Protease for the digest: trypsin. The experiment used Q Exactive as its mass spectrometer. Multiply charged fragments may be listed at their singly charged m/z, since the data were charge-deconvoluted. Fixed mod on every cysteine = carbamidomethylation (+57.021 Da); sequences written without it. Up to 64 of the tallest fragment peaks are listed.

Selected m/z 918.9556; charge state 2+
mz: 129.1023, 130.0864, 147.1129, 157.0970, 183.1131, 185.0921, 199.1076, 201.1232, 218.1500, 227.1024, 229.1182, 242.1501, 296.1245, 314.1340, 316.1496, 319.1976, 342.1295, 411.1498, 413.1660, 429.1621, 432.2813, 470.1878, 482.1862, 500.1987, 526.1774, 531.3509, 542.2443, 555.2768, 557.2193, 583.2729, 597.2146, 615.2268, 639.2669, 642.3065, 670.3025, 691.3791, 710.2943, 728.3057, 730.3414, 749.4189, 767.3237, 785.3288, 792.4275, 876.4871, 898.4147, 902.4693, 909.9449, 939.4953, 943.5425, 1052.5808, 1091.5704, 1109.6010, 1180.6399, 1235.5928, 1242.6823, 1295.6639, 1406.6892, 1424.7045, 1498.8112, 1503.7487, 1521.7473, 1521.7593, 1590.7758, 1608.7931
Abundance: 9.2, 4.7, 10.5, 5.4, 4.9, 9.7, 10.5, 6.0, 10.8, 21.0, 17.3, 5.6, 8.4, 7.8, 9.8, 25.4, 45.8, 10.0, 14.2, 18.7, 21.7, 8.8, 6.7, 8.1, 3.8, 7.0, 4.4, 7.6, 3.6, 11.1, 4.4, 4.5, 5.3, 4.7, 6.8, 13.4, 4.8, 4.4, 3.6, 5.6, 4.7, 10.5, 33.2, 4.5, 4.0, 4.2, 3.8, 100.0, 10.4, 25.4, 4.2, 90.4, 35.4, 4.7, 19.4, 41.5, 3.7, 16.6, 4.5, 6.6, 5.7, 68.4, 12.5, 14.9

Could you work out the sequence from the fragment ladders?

Neutral precursor mass: 1835.897 Da, from m/z 918.9556 at charge 2+.

y ladder, starting at 19.018 for water plus a proton, read from the C-terminus:
y1 147.1129: +128.0951 = K
y2 218.1500: +71.0371 = A
y3 319.1976: +101.0476 = T
y4 432.2813: +113.0837 = L/I
y5 531.3509: +99.0696 = V
y6 691.3791: +160.0282 = C(+57.02)
y7 792.4275: +101.0484 = T
y8 939.4953: +147.0678 = F
y9 1052.5808: +113.0855 = L/I
y10 1109.6010: +57.0202 = G
y11 1180.6399: +71.0389 = A
y12 1295.6639: +115.0240 = D
y13 1424.7045: +129.0406 = E
y14 1521.7593: +97.0548 = P
y15 1608.7931: +87.0338 = S
From the final y ion to the full peptide (MH+): 228.11 = perhaps D + L/I, or E + V, or M + P (order unknown)

b series, reading in from the N-terminus, initial value a proton (1.007):
b2 229.1182: +228.1109 = perhaps D + L/I, or E + V, or M + P (order unknown)
b3 316.1496: +87.0314 = S
b5 542.2443: +226.0947 = perhaps E + P (order unknown)
b? 728.3057: +186.0614 = perhaps W, or A + D, or E + G (order unknown)
b? 785.3288: +57.0231 = G
b? 898.4147: +113.0859 = L/I

Together the steps give [228.1109 Da]SPEDAGLFTCVLTAK, with each open stretch written as its mass. Mass does not tell L from I, so L stands for either.

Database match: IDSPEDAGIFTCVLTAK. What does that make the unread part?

Gap 228.1109 -> ID (228.111)
Calculated mass 1835.898 Da; observed 1835.897 Da.

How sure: secure, 99%
Fragment ions: y(1) +K 147.1129, y(2) +A 218.1500, y(3) +T 319.1976, y(4) +L 432.2813, y(5) +V 531.3509, y(6) +C 691.3791, y(7) +T 792.4275, y(8) +F 939.4953, y(9) +I 1052.5808, y(10) +G 1109.6010, y(11) +A 1180.6399, y(12) +D 1295.6639, y(13) +E 1424.7045, y(14) +P 1521.7593, y(15) +S 1608.7931, b(2) +ID 229.1182, b(3) +S 316.1496, b(5) +PE 542.2443, b(7) +DA 728.3057, b(8) +G 785.3288, b(9) +I 898.4147, y(1)-H2O 129.1023, y(1)-NH3 130.0864, y(13)-H2O 1406.6892, y(14)-H2O 1503.7487, y(15)-H2O 1590.7758, b(6)-H2O 639.2669, b(7)-H2O 710.2943, b(8)-H2O 767.3237, a(2) 201.1232, prec-H2O^2+ 909.9449, internal SP-CO 157.0970, internal SP 185.0921, internal PE-CO 199.1076, internal PE 227.1024, internal AGI 242.1501, internal SPE-H2O 296.1245, internal SPE 314.1340, internal PED 342.1295, internal PEDA 413.1660, internal DSPE 429.1621, internal PEDAG 470.1878, internal PEDAGI 583.2729